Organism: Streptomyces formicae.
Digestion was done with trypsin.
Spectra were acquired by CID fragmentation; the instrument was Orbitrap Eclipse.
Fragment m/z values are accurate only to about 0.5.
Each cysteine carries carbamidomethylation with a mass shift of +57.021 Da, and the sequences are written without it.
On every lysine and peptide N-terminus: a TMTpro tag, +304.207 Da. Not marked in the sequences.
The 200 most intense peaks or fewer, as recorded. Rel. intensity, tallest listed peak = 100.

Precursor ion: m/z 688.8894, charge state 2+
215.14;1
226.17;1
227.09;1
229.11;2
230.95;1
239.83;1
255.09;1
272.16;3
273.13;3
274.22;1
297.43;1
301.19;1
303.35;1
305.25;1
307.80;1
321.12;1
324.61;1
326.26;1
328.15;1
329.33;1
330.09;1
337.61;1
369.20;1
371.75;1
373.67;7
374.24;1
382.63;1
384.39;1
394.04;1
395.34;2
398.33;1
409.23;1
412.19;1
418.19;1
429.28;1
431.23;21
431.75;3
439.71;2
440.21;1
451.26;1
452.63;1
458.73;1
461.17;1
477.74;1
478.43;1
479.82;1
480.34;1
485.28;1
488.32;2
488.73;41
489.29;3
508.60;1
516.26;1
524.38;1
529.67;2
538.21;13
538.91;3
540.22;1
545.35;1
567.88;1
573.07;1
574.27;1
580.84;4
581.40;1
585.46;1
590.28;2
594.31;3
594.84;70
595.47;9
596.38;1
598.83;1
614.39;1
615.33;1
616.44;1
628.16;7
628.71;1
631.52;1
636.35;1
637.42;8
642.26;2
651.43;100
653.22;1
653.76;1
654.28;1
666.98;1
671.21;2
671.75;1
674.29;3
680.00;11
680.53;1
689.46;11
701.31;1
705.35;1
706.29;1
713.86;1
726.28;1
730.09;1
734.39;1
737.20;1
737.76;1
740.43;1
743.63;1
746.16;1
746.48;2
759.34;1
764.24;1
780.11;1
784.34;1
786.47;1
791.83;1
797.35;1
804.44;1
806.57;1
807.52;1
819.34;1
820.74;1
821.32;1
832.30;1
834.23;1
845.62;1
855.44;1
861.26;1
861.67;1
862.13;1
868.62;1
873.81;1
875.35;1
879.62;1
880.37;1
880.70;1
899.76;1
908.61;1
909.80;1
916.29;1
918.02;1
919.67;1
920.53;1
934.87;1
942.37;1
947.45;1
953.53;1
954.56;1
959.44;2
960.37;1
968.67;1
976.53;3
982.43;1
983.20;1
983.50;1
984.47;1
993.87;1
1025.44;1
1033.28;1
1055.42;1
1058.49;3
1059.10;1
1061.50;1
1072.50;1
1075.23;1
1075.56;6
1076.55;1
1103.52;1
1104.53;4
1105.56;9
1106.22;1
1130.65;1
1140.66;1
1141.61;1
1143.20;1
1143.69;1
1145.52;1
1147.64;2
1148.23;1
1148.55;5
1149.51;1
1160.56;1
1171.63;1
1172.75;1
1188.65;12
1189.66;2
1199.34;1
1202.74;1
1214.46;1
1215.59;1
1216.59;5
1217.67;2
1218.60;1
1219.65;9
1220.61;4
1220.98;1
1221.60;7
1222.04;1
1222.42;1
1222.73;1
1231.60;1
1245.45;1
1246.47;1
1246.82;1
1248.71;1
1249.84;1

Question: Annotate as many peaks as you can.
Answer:
* 431.23 = b5(2+)
* 976.53 = b6
* 488.73 = b6(2+)
* 1075.56 = b7
* 538.21 = b7(2+)
* 1188.65 = b8
* 594.84 = b8(2+)
* 651.43 = b9(2+)
* 1058.49 = b7-NH3
* 680.00 = precursor-H2O(2+)
* 1076.55 = b7 13C
* 1189.66 = b8 13C

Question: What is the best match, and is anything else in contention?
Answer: RLGDDDVLLG
Estimated probability: 0.95
Also possible: none found